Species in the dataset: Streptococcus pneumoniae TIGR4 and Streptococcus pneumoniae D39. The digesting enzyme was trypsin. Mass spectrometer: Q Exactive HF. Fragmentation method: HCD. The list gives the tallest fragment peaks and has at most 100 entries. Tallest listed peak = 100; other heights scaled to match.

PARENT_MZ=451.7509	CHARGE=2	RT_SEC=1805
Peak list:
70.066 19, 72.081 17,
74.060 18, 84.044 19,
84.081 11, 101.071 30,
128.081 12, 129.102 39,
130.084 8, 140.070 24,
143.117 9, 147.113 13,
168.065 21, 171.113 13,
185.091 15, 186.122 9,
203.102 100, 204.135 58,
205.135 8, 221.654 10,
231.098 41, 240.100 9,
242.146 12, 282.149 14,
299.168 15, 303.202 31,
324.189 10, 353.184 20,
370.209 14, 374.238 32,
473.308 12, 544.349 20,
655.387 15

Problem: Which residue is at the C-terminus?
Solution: K = lysine.

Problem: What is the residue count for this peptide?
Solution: Number of residues: 9.

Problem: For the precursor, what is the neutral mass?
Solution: 901.487 Da, where the mass equals 2 times (m/z − 1.00728).

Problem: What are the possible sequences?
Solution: TEQAVAVGK
Reliability: near certain

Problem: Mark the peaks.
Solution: 147.113: y1 +K | 204.135: y2 +G | 303.202: y3 +V | 374.238: y4 +A | 473.308: y5 +V | 544.349: y6 +A | 231.098: b2 +TE | 129.102: y1-H2O | 130.084: y1-NH3 | 186.122: y2-H2O | 655.387: y7-NH3 | 74.060: a1 | 203.102: a2 | 143.117: internal AV-CO | 171.113: internal AV | 370.209: internal QAVA | 72.081: V immonium | 84.044: E-H2O immonium | 84.081: K-NH3 immonium | 101.071: Q immonium